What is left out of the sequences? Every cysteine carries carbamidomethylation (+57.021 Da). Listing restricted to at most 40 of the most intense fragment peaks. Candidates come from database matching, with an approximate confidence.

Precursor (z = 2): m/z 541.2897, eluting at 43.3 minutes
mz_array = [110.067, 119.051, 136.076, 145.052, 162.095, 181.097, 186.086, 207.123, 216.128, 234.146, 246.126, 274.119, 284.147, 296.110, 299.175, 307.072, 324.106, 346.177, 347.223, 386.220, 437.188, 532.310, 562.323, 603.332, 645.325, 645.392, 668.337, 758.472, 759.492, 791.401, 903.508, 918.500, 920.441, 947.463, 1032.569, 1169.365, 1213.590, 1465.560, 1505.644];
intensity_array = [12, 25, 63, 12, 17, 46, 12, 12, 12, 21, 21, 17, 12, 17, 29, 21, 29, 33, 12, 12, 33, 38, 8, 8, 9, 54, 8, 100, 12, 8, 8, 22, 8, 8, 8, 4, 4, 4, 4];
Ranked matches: {"YCLLGQLSK": 0.99}
Mods: only the fixed ones
Elemental formula: C48H80N12O14S
Share of listed intensity explained: 51%
Backbone bonds with an ion: 6 of 8
Order taken from the database: G5-Q6, S8-K9
Marked peaks:
234.146,y2 +SK
347.223,y3 +L
532.310,y5 +GQ
645.392,y6 +L
758.472,y7 +L
918.500,y8 +C
324.106,b2 +YC
437.188,b3 +L
296.110,a2
186.086,GQ internal
136.076,immonium Y

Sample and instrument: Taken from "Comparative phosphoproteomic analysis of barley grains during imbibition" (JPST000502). The proteins had been digested by trypsin. Instrument = TripleTOF 5600.